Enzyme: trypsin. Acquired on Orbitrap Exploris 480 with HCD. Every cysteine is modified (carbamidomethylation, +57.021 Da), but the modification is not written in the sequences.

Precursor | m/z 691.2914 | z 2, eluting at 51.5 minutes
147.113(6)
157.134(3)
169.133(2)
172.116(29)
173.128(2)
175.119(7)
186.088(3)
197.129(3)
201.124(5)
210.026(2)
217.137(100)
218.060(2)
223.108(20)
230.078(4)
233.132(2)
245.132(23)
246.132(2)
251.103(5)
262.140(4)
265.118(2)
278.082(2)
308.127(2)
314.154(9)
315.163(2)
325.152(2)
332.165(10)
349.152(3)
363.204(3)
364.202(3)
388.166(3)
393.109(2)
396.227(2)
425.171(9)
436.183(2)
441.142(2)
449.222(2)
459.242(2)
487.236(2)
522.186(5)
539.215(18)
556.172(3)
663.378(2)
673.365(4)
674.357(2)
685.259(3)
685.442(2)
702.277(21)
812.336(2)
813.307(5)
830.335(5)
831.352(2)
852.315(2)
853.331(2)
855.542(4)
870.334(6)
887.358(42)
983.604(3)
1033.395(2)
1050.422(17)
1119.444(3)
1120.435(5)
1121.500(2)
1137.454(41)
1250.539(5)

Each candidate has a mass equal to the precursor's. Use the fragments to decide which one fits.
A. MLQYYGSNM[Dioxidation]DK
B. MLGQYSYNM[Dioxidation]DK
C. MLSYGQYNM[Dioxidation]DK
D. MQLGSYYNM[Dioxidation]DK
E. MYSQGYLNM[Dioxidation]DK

Choice C, MLSYGQYNM[Dioxidation]DK. Series b and y, matched ions: 8 for A, 9 for B, 12 for C, 7 for D and 6 for E.

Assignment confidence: 0.90
Fragment ions:
- a2, 217.137
- y7, 887.358
- y9, 1137.454
- b2, 245.132
- y5, 702.277
- int(SY-CO), 223.108
- y4, 539.215
- y8, 1050.422
- b3, 332.165
- b3-H2O, 314.154
- y3, 425.171
- y1, 147.113
- y7-NH3, 870.334
- y10, 1250.539
- y6, 830.335
- y4-NH3, 522.186
- y6-NH3, 813.307
- int(LS), 201.124
- int(SY), 251.103
- y2, 262.140
- int(YGQ), 349.152
- int(GQ), 186.088
- int(YNM[Dioxidation]D), 556.172
- y9-H2O, 1119.444
- int(SYGQ), 436.183
- int(SYG), 308.127
- y8-NH3, 1033.395
- int(NM[Dioxidation]), 278.082
- int(YNM[Dioxidation]), 441.142
- int(LS-CO), 173.128
- int(NM[Dioxidation]D), 393.109